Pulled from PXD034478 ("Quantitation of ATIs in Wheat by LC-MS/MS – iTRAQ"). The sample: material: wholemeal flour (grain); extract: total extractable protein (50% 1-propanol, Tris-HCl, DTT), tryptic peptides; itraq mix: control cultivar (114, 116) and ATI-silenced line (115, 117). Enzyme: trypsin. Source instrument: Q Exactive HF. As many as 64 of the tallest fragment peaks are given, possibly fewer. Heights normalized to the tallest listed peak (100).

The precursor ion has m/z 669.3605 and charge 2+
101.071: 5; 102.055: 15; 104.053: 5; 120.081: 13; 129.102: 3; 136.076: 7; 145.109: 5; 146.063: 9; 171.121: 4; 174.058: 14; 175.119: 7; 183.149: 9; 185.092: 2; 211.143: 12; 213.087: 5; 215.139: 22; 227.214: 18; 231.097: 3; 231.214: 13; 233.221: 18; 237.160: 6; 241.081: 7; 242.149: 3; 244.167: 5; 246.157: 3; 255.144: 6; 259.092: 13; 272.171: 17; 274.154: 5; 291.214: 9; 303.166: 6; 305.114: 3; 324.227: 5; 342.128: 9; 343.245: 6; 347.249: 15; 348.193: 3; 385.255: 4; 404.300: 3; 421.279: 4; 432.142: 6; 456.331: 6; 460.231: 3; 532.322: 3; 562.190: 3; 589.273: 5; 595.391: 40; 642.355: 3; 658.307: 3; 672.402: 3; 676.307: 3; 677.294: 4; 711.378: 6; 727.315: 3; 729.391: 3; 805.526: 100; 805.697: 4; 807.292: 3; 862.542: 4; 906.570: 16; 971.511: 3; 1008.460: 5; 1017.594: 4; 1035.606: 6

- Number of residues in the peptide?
  Peptide length = 11 residues.

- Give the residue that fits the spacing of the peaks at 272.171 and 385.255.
  A gap of 113.084 fits leucine or isoleucine (L/I), residue mass 113.084.

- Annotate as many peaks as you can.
  175.119 -> y1 +R, 272.171 -> y2 +P, 385.255 -> y3 +I, 595.391 -> y5 +PL, 805.526 -> y7 +PL, 906.570 -> y8 +T, 1035.606 -> y9 +E, 174.058 -> b1 +[Acetyl]-M, 432.142 -> b3 +EE, 255.144 -> y2-NH3, 1017.594 -> y9-H2O, 146.063 -> a1, 183.149 -> int PL-CO, 211.143 -> int PL, 213.087 -> int ET-H2O, 231.097 -> int ET, 241.081 -> int EE-H2O, 259.092 -> int EE, 324.227 -> int LPL, 421.279 -> int PLPL, 102.055 -> imm E, 104.053 -> imm M

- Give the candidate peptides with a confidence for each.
  [Acetyl]-MEETPLPLIPR [near certain, 99%]

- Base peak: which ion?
  mz=805.526; ion=y7; description=the last 7 residues (PLPLIPR), charge 1+